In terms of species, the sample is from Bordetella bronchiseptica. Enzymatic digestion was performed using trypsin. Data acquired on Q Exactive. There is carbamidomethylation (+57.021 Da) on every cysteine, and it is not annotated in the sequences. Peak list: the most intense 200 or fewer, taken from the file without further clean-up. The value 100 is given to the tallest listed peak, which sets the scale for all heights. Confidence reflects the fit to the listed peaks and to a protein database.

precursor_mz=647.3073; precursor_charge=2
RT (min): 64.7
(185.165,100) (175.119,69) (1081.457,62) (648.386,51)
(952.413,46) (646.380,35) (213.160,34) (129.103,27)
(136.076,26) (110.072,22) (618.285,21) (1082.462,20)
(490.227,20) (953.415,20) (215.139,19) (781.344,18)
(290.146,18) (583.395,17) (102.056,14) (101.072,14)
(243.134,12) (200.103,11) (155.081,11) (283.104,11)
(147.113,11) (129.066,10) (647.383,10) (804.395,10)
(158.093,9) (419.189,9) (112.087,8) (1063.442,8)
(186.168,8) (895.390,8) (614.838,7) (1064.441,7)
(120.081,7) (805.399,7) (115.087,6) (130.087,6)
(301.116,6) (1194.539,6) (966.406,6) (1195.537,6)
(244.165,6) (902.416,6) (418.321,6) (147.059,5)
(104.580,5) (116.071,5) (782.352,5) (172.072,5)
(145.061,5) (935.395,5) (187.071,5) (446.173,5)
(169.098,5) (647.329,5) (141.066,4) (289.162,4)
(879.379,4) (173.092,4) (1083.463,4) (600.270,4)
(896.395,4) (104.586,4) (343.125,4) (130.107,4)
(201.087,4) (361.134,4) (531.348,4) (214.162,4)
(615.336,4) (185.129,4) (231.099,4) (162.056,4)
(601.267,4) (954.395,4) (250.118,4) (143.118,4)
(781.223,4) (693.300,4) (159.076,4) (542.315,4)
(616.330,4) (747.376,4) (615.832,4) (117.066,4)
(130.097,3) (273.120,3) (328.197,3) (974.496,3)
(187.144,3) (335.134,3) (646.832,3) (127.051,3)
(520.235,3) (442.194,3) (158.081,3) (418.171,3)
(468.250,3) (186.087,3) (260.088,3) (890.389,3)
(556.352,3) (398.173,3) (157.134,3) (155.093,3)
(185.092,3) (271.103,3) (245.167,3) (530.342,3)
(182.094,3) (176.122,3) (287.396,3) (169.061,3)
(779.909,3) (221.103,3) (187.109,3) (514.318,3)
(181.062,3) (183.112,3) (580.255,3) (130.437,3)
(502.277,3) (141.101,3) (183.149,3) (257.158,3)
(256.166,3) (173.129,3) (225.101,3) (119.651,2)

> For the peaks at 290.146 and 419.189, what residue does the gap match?
Observed difference: 129.043. Matching residue: glutamate (E). Residue mass: 129.043.

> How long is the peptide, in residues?
It has 11 residues.

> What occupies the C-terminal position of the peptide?
R (arginine).

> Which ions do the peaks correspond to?
| m/z | ion |
|---|---|
| 185.17 | a2 |
| 175.12 | y1 |
| 1081.46 | y9 |
| 952.41 | y8 |
| 213.16 | b2 |
| 136.08 | Imm-Y |
| 618.29 | y5 |
| 1082.46 | y9 M+1 |
| 490.23 | y4 |
| 953.42 | y8 M+1 |
| 215.14 | int(LE-CO) |
| 781.34 | y6 |
| 290.15 | y2 |
| 102.06 | Imm-E |
| 101.07 | Imm-Q |
| 243.13 | int(LE) |
| 200.10 | int(QA) |
| 283.10 | int(EGN-H2O) |
| 804.40 | b7 |
| 158.09 | y1-NH3 |
| 419.19 | y3 |
| 112.09 | Imm-R-NH3 |
| 1063.44 | y9-H2O |
| 186.17 | a2 M+1 |
| 895.39 | y7 |
| 1064.44 | y9-H2O M+1 |
| 805.40 | b7 M+1 |
| 301.12 | int(EGN) |
| 1194.54 | y10 |
| 1195.54 | y10 M+1 |
| 782.35 | y6 M+1 |
| 172.07 | int(GN) |
| 935.40 | y8-NH3 |
| 187.07 | int(EG) |
| 173.09 | int(AE-CO) |
| 1083.46 | y9 M+2 |
| 600.27 | y5-H2O |
| 896.40 | y7 M+1 |
| 201.09 | int(AE) |
| 214.16 | b2 M+1 |
| 159.08 | int(EG-CO) |
| 273.12 | y2-NH3 |
| 335.13 | int(GNY) |
| 176.12 | y1 M+1 |
| 169.06 | int(EG-H2O) |

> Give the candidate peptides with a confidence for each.
VLEGNYQAEDR [99%]

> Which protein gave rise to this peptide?
NAD kinase (nadK, Q7WGH8), residues 114 to 124.

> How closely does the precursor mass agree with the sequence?
m/z (calc) = 647.3071; error = +0.3 ppm.

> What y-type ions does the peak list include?
y1, y2, y3, y4, y5, y6, y7, y8, y9 and y10.

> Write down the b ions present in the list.
b2 and b7.